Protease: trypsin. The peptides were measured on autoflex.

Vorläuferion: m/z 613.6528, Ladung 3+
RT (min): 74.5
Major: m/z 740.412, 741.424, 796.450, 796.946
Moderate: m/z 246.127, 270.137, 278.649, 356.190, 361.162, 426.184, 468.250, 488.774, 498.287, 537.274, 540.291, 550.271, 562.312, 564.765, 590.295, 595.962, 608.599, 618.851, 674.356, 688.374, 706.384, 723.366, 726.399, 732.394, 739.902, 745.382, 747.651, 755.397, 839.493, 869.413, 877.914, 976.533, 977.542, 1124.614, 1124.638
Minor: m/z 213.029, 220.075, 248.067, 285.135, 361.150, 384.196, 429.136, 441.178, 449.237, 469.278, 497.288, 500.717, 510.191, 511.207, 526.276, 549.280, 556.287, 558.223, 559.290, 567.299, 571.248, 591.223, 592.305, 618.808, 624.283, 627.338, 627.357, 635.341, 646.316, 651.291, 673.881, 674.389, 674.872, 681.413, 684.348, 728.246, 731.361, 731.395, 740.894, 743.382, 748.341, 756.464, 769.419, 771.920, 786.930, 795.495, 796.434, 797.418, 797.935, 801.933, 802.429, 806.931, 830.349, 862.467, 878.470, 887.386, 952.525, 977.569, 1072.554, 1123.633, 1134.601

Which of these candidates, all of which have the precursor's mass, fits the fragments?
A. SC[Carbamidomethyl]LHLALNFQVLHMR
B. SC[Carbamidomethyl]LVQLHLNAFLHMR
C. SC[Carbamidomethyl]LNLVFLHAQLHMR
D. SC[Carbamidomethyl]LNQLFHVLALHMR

D fits best. Matched b and y ions per candidate: 4 for A, 4 for B, 6 for C and 13 for D.

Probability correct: 99%
Ion assignments: a2 = 220.075 | b2 = 248.067 | y4-NH3^2 = 270.137 | y4^2 = 278.649 | int LNQ = 356.190 | b3 = 361.150 | y3-NH3 = 426.184 | int LNQL = 469.278 | y8^2 = 488.774 | int LFHV = 497.288 | int QLFH = 526.276 | b9^2 = 550.271 | y9^2 = 562.312 | y10^2 = 618.851 | y5 = 627.338 | y11-NH3^2 = 674.356 | y12-NH3^2 = 731.395 | y12^2 = 739.902 | y6 = 740.412 | y13^2 = 796.450 | y13^2 isotope = 796.946 | y7 = 839.493 | y8 = 976.533 | y9 = 1123.633